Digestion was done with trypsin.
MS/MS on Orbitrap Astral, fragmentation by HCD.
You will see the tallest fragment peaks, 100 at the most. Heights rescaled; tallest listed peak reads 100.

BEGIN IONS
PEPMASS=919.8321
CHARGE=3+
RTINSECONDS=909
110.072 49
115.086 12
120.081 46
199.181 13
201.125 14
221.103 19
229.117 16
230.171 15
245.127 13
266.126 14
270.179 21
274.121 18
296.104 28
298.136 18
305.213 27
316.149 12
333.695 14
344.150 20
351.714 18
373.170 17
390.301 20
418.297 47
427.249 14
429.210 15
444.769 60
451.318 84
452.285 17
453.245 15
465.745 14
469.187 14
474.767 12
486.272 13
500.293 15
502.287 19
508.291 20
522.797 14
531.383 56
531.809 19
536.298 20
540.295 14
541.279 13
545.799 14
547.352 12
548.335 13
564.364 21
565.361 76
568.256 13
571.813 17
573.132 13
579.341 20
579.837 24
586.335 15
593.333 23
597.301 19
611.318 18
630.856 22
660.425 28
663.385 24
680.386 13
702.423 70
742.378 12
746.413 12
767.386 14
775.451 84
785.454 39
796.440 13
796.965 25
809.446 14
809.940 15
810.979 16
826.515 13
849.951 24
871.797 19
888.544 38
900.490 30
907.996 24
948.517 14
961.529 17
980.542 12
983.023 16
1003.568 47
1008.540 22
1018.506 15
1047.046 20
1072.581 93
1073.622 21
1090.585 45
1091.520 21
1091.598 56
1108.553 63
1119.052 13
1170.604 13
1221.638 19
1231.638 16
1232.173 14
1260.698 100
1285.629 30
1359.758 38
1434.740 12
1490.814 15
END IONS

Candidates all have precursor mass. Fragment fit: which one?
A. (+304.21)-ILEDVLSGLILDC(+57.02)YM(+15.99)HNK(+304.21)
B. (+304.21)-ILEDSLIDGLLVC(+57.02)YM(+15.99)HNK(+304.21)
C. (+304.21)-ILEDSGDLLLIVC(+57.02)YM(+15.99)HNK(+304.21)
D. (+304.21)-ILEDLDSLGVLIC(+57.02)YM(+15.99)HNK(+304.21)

D = (+304.21)-ILEDLDSLGVLIC(+57.02)YM(+15.99)HNK(+304.21).

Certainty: 0.99
Assigned peaks: H immonium 110.07 | int(LGV) 270.18 | whole tag 305.21 | int(LDS) 316.15 | y3²⁺ 351.71 | int(DSLG) 373.17 | a1 390.30 | b1 418.30 | y1 451.32 | int(VLIC(+57.02)) 486.27 | b2 531.38 | y2-H2O 547.35 | y2-NH3 548.34 | y2 565.36 | b3 660.43 | y3 702.42 | b4 775.45 | y4-CH4SO 785.45 | b5 888.54 | y5-CH4SO 948.52 | y14-H2O²⁺ 983.02 | b6 1003.57 | b7-H2O 1072.58 | b7 1090.59 | y6-CH4SO 1108.55 | y17²⁺ 1170.60 | y7-CH4SO 1221.64 | b9 1260.70 | y7 1285.63 | b10 1359.76 | y10-CH4SO 1490.81